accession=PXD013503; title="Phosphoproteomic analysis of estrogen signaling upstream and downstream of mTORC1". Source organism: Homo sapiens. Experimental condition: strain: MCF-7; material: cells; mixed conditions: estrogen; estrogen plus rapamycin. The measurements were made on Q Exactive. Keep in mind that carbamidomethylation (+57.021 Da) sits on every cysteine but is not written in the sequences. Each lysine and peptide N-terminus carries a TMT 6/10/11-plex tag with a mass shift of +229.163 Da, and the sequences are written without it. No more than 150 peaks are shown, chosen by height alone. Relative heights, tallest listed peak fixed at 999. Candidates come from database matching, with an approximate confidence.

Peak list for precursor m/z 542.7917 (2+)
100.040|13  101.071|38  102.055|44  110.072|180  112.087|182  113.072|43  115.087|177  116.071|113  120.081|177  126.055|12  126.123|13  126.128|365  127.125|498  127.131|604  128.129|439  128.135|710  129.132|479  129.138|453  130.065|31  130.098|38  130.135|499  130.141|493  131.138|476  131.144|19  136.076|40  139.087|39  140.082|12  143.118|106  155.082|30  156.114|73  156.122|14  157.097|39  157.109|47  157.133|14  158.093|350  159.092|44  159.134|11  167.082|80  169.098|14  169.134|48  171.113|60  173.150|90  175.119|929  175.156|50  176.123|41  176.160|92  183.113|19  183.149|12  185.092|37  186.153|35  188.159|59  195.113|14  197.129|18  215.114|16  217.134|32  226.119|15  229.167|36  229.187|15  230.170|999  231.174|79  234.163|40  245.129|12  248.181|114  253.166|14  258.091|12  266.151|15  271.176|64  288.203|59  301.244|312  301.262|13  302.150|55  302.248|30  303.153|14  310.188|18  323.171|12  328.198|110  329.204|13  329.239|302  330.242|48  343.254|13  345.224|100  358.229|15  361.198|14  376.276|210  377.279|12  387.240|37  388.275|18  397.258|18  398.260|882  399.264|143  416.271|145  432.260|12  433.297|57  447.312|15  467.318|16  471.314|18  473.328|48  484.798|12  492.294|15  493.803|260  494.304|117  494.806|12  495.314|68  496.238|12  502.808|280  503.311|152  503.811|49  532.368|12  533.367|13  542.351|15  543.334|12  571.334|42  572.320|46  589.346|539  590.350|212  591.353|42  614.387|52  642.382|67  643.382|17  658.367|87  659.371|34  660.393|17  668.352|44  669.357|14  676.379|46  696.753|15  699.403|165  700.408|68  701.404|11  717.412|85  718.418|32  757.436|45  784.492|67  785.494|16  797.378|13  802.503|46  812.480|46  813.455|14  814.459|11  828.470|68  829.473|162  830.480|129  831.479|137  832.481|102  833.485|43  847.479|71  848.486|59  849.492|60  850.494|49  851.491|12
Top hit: VS[Phospho]PFGLR (prob. 99%)
Modified residues: phosphorylation on S2 | Molecular formula: C44[13C]4H79N11[15N]O14P | Backbone bonds with an ion: 6 of 6 | Neutral mass: 1083.569 Da
Ions assigned: immonium R-17 (112.087); immonium F (120.081); reporter ion (126.123); reporter ion (126.128); reporter ion (127.125); reporter ion (127.131); reporter ion (128.129); reporter ion (128.135); reporter ion (129.132); reporter ion (129.138); reporter ion (130.135); reporter ion (130.141); reporter ion (131.138); reporter ion (131.144); GL-28 internal (143.118); y1-18 (157.109); y1-17 (158.093); GL internal (171.113); y1 (175.119); y1 13C (176.123); PF-28 internal (217.134); intact tag (230.170); intact tag 13C (231.174); PF internal (245.129); y2-17 (271.176); y2 (288.203); a1 (301.244); PFG internal (302.150); a1 13C (302.248); PFG internal 13C (303.153); y3-17 (328.198); y3-17 13C (329.204); b1 (329.239); b1 13C (330.242); y3 (345.224); b2-98 (398.260); b2-98 13C (399.264); y4 (492.294); prec-98^2 (493.803); prec-98^2 13C (494.304); prec-98^2 13C2 (494.806); b3-98 (495.314); b2 (496.238); y5-17 (572.320); y5 (589.346); y5 13C (590.350); y5 13C2 (591.353); b4-98 (642.382); b4-98 13C (643.382); y6-98 (658.367); y6-98 13C (659.371); b5-98 (699.403); b5-98 13C (700.408); b5-98 13C2 (701.404); b5 (797.378); b6-98 (812.480)